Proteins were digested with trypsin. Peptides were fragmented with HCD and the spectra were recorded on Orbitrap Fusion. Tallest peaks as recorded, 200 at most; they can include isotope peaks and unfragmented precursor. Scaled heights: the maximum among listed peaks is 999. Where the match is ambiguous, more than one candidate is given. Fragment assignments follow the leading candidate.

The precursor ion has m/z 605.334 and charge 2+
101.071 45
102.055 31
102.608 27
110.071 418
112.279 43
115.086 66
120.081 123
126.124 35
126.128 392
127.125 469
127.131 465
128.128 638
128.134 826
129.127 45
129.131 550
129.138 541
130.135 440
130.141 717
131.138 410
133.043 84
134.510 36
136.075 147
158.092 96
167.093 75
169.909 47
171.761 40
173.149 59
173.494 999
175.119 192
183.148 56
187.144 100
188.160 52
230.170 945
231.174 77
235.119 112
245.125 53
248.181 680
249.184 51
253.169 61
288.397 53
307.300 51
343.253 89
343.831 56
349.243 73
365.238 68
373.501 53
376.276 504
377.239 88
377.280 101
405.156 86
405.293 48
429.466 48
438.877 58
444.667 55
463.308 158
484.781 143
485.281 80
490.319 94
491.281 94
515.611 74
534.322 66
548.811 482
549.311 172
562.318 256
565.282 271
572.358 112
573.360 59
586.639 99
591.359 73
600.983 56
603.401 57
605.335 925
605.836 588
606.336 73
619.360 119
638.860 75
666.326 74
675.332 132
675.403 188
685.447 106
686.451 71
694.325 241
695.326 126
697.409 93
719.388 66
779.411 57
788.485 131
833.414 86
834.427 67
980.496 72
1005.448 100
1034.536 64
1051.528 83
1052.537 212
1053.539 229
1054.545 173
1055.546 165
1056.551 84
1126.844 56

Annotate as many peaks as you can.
[(175.119, "y1"), (719.388, "y6"), (377.239, "b1"), (491.281, "b2"), (562.318, "b3"), (675.403, "b4"), (788.485, "b5"), (158.092, "y1-NH3"), (245.125, "y2-NH3"), (405.156, "y3-NH3"), (349.243, "a1"), (534.322, "a3"), (605.335, "prec^2+"), (120.081, "F immonium"), (133.043, "C(cam) immonium"), (230.170, "cleaved tag"), (126.124, "reporter"), (126.128, "reporter"), (127.125, "reporter"), (127.131, "reporter"), (128.128, "reporter"), (128.134, "reporter"), (129.127, "reporter"), (129.131, "reporter"), (129.138, "reporter"), (130.135, "reporter"), (130.141, "reporter"), (131.138, "reporter"), (231.174, "cleaved tag M+1"), (605.836, "prec^2+ M+1"), (606.336, "prec^2+ M+2")]

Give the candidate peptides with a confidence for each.
(tmt)-FNAILC(cam)SR (0.99)

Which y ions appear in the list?
y1 and y6.

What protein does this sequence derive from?
Annexin (A0A480XZU6), residues 458 to 465 (shared; other genes: 1).